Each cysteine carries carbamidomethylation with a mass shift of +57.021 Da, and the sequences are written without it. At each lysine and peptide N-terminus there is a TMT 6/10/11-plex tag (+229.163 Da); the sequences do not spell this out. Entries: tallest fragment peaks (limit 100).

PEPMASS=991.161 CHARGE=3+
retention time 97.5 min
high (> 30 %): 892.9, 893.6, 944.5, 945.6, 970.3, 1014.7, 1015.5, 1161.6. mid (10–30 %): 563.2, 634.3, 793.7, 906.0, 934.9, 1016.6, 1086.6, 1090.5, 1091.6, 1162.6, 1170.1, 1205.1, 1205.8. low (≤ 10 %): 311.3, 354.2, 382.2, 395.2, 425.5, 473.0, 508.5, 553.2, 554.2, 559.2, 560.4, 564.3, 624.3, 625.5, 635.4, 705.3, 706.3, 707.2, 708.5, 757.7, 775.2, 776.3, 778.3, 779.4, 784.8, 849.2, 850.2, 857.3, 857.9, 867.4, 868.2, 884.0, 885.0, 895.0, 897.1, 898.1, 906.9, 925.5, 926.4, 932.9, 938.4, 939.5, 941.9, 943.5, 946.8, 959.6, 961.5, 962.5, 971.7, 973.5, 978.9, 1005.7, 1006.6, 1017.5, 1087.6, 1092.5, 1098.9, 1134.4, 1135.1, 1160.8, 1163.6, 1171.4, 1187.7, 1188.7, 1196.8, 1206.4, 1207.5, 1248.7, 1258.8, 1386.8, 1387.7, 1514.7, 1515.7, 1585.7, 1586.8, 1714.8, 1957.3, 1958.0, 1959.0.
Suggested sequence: QMATNWEAPQQAQATAAPAAAAPAPAAH
Chance of being right: 98%
PTMs: only the fixed ones; Calculated monoisotopic mass: 2970.4609 Da; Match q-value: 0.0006; Observed mass: 2970.461 Da; Order not fixed by the main ion series: Q1-A3, T4-W6, P9-Q10, A12-A14, P18-A19, P23-A24, P25-H28
Fragment annotation:
  395.2 y4
  560.4 b3
  563.2 y6
  564.3 y6 isotope
  634.3 y7
  635.4 y7 isotope
  705.3 y8
  706.3 y8 isotope
  776.3 y9
  793.7 y18^2
  892.9 b14^2
  906.0 y20^2
  934.9 b15-18^2 or b15-17^2
  944.5 y11
  945.6 y11 isotope
  961.5 b6
  962.5 b6 isotope
  970.3 b16-18^2
  1005.7 b17-18^2 or y22^2
  1014.7 b17^2
  1015.5 y12
  1016.6 y12 isotope
  1086.6 y13
  1087.6 y13 isotope
  1090.5 b7
  1091.6 b7 isotope
  1161.6 b8
  1162.6 b8 isotope
  1170.1 b21^2
  1187.7 y14
  1188.7 y14 isotope
  1205.1 b22^2
  1514.7 b11
  1515.7 b11 isotope

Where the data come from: Sample origin: Paratrimastix pyriformis. Experimental condition: material: cells; tmt channels: differential centrifugation subcellular fractions (LOPIT). Protease used: trypsin. Mass spectrometer: Orbitrap Fusion. Fragmentation method: CID. Fragment masses are of low resolution, good to about 0.5 m/z.